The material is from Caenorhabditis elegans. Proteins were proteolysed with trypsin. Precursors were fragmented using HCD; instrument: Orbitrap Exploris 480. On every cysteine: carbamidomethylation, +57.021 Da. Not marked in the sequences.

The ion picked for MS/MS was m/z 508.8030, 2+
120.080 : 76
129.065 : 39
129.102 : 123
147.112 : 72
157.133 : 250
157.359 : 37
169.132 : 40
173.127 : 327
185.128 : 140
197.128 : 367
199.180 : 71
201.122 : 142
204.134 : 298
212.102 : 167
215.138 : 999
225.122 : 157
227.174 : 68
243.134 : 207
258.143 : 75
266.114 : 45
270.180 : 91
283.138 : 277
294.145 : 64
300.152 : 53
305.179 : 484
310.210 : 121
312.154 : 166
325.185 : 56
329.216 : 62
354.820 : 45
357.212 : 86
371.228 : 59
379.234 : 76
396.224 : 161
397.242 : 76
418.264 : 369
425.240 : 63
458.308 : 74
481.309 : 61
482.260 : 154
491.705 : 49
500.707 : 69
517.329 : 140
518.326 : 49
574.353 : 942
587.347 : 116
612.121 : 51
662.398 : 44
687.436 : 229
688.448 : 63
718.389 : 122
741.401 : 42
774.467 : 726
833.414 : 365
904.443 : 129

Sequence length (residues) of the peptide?
It has 10 residues.

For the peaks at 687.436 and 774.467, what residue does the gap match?
The distance between the peaks is 87.031, which fits the residue mass of serine (S), 87.032.

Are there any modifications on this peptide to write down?
No reportable modification.

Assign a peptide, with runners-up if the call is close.
ELSLGVITGK 99%

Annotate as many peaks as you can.
129.10 is y1-H2O, 147.11 is y1, 173.13 is int(LS-CO), 201.12 is int(LS), 204.13 is y2, 215.14 is a2, 225.12 is b2-H2O, 243.13 is b2, 258.14 is int(SLG), 270.18 is int(LGV), 305.18 is y3, 312.15 is b3-H2O, 357.21 is int(SLGV), 371.23 is int(LSLG), 418.26 is y4, 425.24 is b4-H2O, 482.26 is b5-H2O, 517.33 is y5, 574.35 is y6, 687.44 is y7, 774.47 is y8